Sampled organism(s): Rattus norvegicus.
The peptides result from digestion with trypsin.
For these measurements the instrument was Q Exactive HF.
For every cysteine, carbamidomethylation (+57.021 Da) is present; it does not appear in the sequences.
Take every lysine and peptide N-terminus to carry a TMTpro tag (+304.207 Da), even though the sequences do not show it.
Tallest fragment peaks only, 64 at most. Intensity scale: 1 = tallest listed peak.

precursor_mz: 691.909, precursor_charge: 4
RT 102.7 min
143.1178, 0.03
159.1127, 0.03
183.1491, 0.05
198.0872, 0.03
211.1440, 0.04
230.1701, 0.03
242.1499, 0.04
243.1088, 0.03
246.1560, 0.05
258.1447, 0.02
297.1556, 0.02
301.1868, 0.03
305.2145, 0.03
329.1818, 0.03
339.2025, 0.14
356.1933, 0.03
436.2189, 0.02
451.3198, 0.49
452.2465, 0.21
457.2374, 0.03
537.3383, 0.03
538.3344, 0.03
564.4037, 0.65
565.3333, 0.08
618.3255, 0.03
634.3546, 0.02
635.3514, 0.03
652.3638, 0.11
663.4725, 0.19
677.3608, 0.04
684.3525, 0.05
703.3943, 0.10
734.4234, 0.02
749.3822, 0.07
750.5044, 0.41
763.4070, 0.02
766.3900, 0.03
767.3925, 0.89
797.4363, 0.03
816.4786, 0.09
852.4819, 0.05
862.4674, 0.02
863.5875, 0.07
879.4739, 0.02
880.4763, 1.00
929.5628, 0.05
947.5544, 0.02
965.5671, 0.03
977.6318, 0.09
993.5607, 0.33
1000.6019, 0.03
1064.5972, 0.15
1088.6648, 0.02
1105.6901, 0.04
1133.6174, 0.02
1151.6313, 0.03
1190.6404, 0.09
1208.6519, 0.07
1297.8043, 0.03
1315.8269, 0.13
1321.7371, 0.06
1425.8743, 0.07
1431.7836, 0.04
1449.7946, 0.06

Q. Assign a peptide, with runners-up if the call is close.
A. M[+15.9949]ISDLIASGIQPLQNLSVLK
Estimated confidence: firm, 99%

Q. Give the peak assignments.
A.
- int PL-CO, 183.1491
- int PL, 211.1440
- int IQ, 242.1499
- int QN, 243.1088
- int SGI, 258.1447
- whole tag, 305.2145
- int IASG, 329.1818
- int IQP, 339.2025
- int LQN, 356.1933
- y1, 451.3198
- b1, 452.2465
- a2, 537.3383
- y2, 564.4037
- b2, 565.3333
- b3-H2O, 634.3546
- b3, 652.3638
- y3, 663.4725
- b4-CH4SO, 703.3943
- b4-H2O, 749.3822
- y4, 750.5044
- b4, 767.3925
- b5-CH4SO, 816.4786
- a5, 852.4819
- b5-H2O, 862.4674
- y5, 863.5875
- b5, 880.4763
- b6-CH4SO, 929.5628
- a6, 965.5671
- y6, 977.6318
- b6, 993.5607
- b7-CH4SO, 1000.6019
- b7, 1064.5972
- y7-NH3, 1088.6648
- y7, 1105.6901
- b8-H2O, 1133.6174
- b8, 1151.6313
- b9-H2O, 1190.6404
- b9, 1208.6519
- y9-H2O, 1297.8043
- y9, 1315.8269
- b10, 1321.7371
- y10-H2O, 1425.8743
- b11-H2O, 1431.7836
- b11, 1449.7946

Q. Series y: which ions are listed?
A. y1, y2, y3, y4, y5, y6, y7 and y9.

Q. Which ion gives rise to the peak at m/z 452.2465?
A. You are looking at b1 at m/z 452.2465, which corresponds to the first residue (M), charge 1+.